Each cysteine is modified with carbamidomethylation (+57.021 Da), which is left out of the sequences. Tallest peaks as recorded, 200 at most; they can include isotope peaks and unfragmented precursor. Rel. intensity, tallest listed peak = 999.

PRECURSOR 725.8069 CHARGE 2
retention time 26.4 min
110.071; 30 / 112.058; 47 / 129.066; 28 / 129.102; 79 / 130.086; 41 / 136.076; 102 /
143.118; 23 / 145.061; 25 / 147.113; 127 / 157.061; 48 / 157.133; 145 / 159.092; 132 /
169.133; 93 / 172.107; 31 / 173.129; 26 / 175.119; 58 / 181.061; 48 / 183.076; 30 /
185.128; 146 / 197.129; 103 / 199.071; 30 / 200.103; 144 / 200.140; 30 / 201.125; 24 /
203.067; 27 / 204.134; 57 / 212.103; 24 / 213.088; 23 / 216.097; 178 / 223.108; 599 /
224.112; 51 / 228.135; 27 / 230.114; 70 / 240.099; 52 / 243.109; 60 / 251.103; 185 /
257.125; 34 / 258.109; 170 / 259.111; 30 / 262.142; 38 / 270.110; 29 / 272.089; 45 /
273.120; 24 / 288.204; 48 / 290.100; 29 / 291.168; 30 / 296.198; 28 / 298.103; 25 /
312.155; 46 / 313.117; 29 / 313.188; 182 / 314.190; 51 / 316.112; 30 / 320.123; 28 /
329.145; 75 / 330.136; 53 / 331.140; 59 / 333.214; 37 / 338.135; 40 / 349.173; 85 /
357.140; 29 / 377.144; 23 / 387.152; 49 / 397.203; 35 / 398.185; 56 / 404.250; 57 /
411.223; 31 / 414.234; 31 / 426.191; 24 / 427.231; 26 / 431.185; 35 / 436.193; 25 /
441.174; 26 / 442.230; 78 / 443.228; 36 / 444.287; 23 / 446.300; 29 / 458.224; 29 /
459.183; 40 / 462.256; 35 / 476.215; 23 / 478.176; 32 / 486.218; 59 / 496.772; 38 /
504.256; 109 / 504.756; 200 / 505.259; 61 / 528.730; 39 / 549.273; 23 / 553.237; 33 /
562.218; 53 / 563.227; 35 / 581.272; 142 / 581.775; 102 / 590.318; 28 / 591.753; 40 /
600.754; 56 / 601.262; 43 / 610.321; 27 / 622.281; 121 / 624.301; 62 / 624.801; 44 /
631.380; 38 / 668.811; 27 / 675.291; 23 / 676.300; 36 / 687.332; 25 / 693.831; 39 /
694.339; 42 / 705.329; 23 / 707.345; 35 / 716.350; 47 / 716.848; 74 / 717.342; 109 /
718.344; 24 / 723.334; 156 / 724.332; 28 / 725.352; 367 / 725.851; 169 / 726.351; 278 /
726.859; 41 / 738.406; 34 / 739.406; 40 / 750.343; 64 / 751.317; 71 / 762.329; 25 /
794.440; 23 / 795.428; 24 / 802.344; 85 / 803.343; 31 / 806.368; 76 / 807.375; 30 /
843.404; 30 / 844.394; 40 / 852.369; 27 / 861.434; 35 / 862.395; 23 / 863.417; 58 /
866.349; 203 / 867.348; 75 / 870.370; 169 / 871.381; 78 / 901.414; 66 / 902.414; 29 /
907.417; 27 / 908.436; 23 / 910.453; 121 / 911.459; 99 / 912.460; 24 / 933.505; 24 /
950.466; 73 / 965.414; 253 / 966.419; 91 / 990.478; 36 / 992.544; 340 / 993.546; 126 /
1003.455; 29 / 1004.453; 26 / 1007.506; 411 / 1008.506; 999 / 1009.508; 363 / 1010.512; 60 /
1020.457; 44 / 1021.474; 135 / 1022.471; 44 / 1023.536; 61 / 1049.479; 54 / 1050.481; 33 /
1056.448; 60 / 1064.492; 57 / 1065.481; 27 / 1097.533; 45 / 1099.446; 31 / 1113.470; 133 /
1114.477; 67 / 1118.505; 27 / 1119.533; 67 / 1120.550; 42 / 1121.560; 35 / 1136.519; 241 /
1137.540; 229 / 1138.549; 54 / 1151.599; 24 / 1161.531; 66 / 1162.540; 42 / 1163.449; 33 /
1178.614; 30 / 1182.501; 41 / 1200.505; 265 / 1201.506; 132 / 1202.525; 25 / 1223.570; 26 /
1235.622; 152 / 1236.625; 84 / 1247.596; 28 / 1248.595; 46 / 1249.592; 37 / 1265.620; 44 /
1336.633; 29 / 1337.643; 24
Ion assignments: 147.113 [y1 +K]; 262.142 [y2 +D]; 349.173 [y3 +S]; 462.256 [y4 +L]; 622.281 [y5 +C]; 723.334 [y6 +T]; 870.370 [y7 +M[Oxidation]]; 1056.448 [y8 +W]; 528.730 [y8^2]; 1113.470 [y9 +G]; 1200.505 [y10 +S]; 600.754 [y10^2]; 251.103 [b2 +SY]; 338.135 [b3 +S]; 129.102 [y1-H2O]; 130.086 [y1-NH3]; 705.329 [y6-H2O]; 806.368 [y7-CH4SO]; 1049.479 [y9-CH4SO]; 1182.501 [y10-H2O]; 591.753 [y10-H2O^2]; 320.123 [b3-H2O]; 377.144 [b4-H2O]; 223.108 [a2]; 331.140 [int. SGW]; 478.176 [int. SGWM[Oxidation]]; 136.076 [imm Y]; 159.092 [imm W]; 224.112 [a2+i]; 724.332 [y6+i]; 807.375 [y7-CH4SO+i]; 871.381 [y7+i]; 1050.481 [y9-CH4SO+i]; 1114.477 [y9+i]; 1201.506 [y10+i]
Peptide: SYSGWM[Oxidation]TCLSDK (90%)
Chemical formula: C61H91N15O22S2
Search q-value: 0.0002

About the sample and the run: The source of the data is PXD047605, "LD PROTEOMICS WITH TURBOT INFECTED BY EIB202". Sample origin: Scophthalmus maximus. Experimental condition: material: liver lipid droplets; time: 48 hours post-injection; treatment: PBS injection (control). Proteins were cut into peptides with trypsin. Note that the data were acquired on Q Exactive HF with HCD fragmentation.